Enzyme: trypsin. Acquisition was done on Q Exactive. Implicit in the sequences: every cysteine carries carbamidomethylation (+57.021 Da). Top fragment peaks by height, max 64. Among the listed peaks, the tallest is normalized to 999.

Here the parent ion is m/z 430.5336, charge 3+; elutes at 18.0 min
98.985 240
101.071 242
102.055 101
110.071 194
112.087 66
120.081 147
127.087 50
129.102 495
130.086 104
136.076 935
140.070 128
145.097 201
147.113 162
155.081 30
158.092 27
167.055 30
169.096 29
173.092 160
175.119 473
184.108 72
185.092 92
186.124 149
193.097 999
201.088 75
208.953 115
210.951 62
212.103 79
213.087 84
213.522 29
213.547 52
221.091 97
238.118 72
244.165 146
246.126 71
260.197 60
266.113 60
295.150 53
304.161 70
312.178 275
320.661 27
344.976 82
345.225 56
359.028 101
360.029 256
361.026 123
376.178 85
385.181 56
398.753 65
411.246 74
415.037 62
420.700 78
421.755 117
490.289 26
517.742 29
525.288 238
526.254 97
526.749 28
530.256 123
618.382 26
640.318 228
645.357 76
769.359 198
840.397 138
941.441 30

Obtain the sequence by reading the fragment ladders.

The precursor is at m/z 430.5336, its charge is 3+, and its neutral mass is 1288.579 Da.

y ladder, read from the C-terminal end, beginning with water plus a proton (19.018):
y1 175.119: +156.101 = R
y2 312.178: +137.059 = H
y3 411.246: +99.068 = V
y4 525.288: +114.042 = N
y5 640.318: +115.030 = D
y6 769.359: +129.041 = E
y7 840.397: +71.038 = A
y8 941.441: +101.044 = T
Intact peptide (MH+) less the final y ion: 348.15 = an unresolved gap

Result: (348.15 Da)TAEDNVHR, incomplete where a mass is shown.

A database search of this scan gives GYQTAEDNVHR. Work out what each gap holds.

GYQ weighs 348.143, for the gap of 348.15.
The whole peptide comes to 1288.580 Da, against 1288.579 measured.

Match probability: 99%
Peak identities: 175.119 is y1+ +R | 312.178 is y2+ +H | 411.246 is y3+ +V | 525.288 is y4+ +N | 640.318 is y5+ +D | 320.661 is y5++ | 769.359 is y6+ +E | 385.181 is y6++ | 840.397 is y7+ +A | 420.700 is y7++ | 941.441 is y8+ +T | 221.091 is b2+ +GY | 158.092 is y1-NH3+ | 295.150 is y2-NH3+ | 376.178 is y6-H2O++ | 526.254 is y9-H2O++ | 193.097 is a2+ | 145.097 is TA-CO internal | 155.081 is TA-H2O internal | 173.092 is TA internal | 201.088 is AE internal | 101.071 is immonium Q | 102.055 is immonium E | 110.071 is immonium H | 112.087 is immonium R-NH3 | 136.076 is immonium Y